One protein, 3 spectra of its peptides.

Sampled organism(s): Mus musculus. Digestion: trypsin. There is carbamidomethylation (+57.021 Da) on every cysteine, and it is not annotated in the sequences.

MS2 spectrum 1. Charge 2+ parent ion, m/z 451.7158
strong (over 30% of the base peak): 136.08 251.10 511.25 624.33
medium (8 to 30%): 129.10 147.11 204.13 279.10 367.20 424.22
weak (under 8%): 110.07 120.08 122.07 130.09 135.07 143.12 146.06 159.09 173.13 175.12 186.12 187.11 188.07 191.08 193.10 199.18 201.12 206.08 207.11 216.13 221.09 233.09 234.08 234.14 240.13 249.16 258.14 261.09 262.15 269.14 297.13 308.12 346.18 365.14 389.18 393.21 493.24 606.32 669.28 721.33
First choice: DYISGYGK 99%
Annotation: 147.11 [y1]; 204.13 [y2]; 367.20 [y3]; 424.22 [y4]; 511.25 [y5]; 624.33 [y6]; 279.10 [b2]; 129.10 [y1-H2O]; 130.09 [y1-NH3]; 186.12 [y2-H2O]; 187.11 [y2-NH3]; 493.24 [y5-H2O]; 606.32 [y6-H2O]; 261.09 [b2-H2O]; 251.10 [a2]; 173.13 [internal IS-CO]; 193.10 [internal GY-CO]; 201.12 [internal IS]; 221.09 [internal GY]; 240.13 [internal ISG-H2O]; 258.14 [internal ISG]; 308.12 [internal SGY]; 365.14 [internal SGYG]; 136.08 [imm Y]

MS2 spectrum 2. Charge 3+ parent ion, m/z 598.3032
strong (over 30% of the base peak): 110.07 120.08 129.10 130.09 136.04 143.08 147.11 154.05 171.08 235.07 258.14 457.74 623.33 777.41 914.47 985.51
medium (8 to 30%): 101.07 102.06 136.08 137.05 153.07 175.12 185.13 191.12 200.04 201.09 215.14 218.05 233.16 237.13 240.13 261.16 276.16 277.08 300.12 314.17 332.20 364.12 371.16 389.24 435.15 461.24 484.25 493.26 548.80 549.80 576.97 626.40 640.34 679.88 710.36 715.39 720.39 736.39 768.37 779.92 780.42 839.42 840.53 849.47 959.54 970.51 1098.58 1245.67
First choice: SM[+15.9949]EAIFLAHGPSFIEK 99%
Annotation: 147.11 [y1]; 276.16 [y2]; 389.24 [y3]; 623.33 [y5]; 720.39 [y6]; 777.41 [y7]; 914.47 [y8]; 457.74 [y8 2+]; 985.51 [y9]; 493.26 [y9 2+]; 1098.58 [y10]; 549.80 [y10 2+]; 1245.67 [y11]; 679.88 [y12 2+]; 715.39 [y13 2+]; 779.92 [y14 2+]; 235.07 [b2]; 364.12 [b3]; 435.15 [b4]; 129.10 [y1-H2O]; 130.09 [y1-NH3]; 258.14 [y2-H2O]; 484.25 [y9-H2O 2+]; 171.08 [b2-CH4SO]; 300.12 [b3-CH4SO]; 371.16 [b4-CH4SO]; 576.97 [parent-CH4SO 3+]; 185.13 [internal AI]; 201.09 [internal EA]; 233.16 [internal IF-CO]; 261.16 [internal IF]; 277.08 [internal M[+15.9949]E]; 314.17 [internal EAI]; 332.20 [internal AIF]; 461.24 [internal EAIF]; 102.06 [imm E]; 110.07 [imm H]; 120.08 [imm F]; 780.42 [y14 2+ iso1]

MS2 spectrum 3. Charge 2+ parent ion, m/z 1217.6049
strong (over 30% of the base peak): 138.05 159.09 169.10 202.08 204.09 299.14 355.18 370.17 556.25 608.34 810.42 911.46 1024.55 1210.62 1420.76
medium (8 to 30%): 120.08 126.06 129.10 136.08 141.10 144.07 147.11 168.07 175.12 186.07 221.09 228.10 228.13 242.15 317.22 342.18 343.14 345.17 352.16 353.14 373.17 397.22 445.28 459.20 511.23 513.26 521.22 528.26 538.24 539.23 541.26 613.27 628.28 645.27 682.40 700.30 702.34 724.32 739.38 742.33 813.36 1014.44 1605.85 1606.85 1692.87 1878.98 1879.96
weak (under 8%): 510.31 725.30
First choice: SNPAWWSGQPIWLTAMYQGLK 99%
Annotation: 147.11 [y1]; 317.22 [y3]; 445.28 [y4]; 608.34 [y5]; 739.38 [y6]; 810.42 [y7]; 911.46 [y8]; 1024.55 [y9]; 1210.62 [y10]; 1420.76 [y12]; 1605.85 [y14]; 1692.87 [y15]; 202.08 [b2]; 299.14 [b3]; 370.17 [b4]; 556.25 [b5]; 742.33 [b6]; 1014.44 [b9]; 129.10 [y1-H2O]; 352.16 [b4-H2O]; 353.14 [b4-NH3]; 538.24 [b5-H2O]; 539.23 [b5-NH3]; 724.32 [b6-H2O]; 725.30 [b6-NH3]; 342.18 [a4]; 528.26 [a5]; 141.10 [internal PA-CO]; 169.10 [internal PA]; 345.17 [internal WW-CO]; 355.18 [internal PAW]; 373.17 [internal WW]; 397.22 [internal PIW]; 459.20 [internal WSGQ]; 541.26 [internal PAWW]; 628.28 [internal PAWWS]; 136.08 [imm Y]; 159.09 [imm W]; 1606.85 [y14 iso1]

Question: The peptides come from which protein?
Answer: Ectonucleotide pyrophosphatase/phosphodiesterase family member 3 (Enpp3, Q6DYE8).

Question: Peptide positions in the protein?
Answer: SNPAWWSGQPIWLTAMYQGLK (245-265), SMEAIFLAHGPSFIEK (490-505), DYISGYGK (629-636).

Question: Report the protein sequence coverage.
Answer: Covered residues: 45/874 (5%).